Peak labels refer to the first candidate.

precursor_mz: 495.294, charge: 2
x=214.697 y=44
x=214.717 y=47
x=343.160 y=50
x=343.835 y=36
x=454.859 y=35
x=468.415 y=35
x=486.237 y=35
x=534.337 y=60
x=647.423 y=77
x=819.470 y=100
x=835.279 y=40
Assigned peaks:
819.470 y7
647.423 y5
534.337 y4
343.160 b3
Putative IDs:
- K(ac)GDIFLVR: 90%
Mods: acetylation on K1; Elemental formula: C46H76N12O12; Cleavages seen: 3 of 7; From protein: Transitional endoplasmic reticulum ATPase (VCP, P55072); Protein positions: 148-155; Measured neutral mass: 988.573 Da

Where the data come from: Sample source (organism): Homo sapiens. Sample details: strain: HepG2; material: cells; health: hepatoblastoma; genotype: wild type; extract: lysine acetylation peptide enrichment (pan anti-Kac). The proteins had been digested by trypsin. Mass spectrometer Q Exactive HF, fragmentation HCD.